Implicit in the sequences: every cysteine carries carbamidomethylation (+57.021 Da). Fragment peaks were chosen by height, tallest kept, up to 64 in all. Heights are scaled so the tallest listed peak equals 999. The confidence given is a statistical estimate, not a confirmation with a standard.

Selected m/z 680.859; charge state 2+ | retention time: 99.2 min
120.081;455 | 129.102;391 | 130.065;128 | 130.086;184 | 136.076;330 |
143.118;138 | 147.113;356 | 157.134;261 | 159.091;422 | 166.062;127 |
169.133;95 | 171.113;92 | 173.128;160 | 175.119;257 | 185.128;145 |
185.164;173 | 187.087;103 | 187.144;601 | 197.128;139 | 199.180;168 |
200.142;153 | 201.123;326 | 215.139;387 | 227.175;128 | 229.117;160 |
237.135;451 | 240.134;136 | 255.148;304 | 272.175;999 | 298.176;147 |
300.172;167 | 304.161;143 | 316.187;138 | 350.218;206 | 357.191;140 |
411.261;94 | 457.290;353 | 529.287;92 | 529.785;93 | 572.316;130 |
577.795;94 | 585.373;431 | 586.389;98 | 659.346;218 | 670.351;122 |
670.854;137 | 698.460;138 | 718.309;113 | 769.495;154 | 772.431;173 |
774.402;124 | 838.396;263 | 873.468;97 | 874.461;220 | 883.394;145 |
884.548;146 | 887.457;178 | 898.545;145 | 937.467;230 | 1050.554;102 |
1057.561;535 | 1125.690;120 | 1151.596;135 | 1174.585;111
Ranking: {"VESM[+15.9949]EALPILSR": "90%"}
Formula: C58H101N15O20S | Monoisotopic mass: 1359.7068 Da | Explained intensity: 12% | Bonds covered: 6 of 11 | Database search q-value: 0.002 | Source protein: Calmodulin-regulated spectrin-associated protein 1 (CAMSAP1, Q5T5Y3) | Protein positions: 1425-1436 | Observed mass: 1359.703 Da
Identified fragments: y5 at 585.373; a2 at 201.123; y1 at 175.119; b2 at 229.117; y7 at 769.495; y8 at 898.545; y6 at 698.460

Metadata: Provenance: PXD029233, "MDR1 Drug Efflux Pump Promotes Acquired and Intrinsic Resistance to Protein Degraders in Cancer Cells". Origin (species): Homo sapiens. The sample: strain: SUM159; material: cancer cells; resistance: MZ1-resistant; extract: total proteome. Digested with trypsin. Fragmentation method: HCD.